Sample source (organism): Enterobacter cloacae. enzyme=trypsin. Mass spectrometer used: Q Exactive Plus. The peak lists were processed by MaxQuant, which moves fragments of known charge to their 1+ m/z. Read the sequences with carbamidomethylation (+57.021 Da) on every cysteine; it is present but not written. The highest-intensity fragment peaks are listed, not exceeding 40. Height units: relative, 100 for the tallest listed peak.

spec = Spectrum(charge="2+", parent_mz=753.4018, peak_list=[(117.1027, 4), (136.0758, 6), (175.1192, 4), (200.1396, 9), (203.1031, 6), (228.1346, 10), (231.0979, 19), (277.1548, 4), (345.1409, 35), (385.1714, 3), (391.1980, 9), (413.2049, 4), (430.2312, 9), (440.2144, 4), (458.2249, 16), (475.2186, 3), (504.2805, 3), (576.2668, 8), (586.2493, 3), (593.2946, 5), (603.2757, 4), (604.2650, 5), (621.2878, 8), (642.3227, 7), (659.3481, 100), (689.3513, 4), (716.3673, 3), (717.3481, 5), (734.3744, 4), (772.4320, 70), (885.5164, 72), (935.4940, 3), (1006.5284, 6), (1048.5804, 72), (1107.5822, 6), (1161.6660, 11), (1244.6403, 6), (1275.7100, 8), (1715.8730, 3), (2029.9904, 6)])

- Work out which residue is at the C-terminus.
  Arginine, R.

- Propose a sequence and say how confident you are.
  TENLYILPASQTR
Confidence: very strong, 99%

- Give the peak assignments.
  175.12 is y(1) +R | 659.35 is y(6) | 772.43 is y(7) +L | 885.52 is y(8) +I | 1048.58 is y(9) +Y | 1161.67 is y(10) +L | 1275.71 is y(11) +N | 231.10 is b(2) +TE | 345.14 is b(3) +N | 458.22 is b(4) +L | 621.29 is b(5) +Y | 734.37 is b(6) +I | 642.32 is y(6)-NH3 | 440.21 is b(4)-H2O | 603.28 is b(5)-H2O | 604.27 is b(5)-NH3 | 716.37 is b(6)-H2O | 717.35 is b(6)-NH3 | 203.10 is a(2) | 430.23 is a(4) | 593.29 is a(5) | 200.14 is internal NL-CO | 228.13 is internal NL | 277.15 is internal LY | 391.20 is internal NLY | 504.28 is internal NLYI | 136.08 is immonium Y

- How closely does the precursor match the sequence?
  The theoretical value, m/z 753.4016, yields a relative error of +0.3 ppm.

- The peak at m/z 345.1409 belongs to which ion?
  The ion b(3) accounts for m/z 345.1409: the first 3 residues (TEN), charge 1+.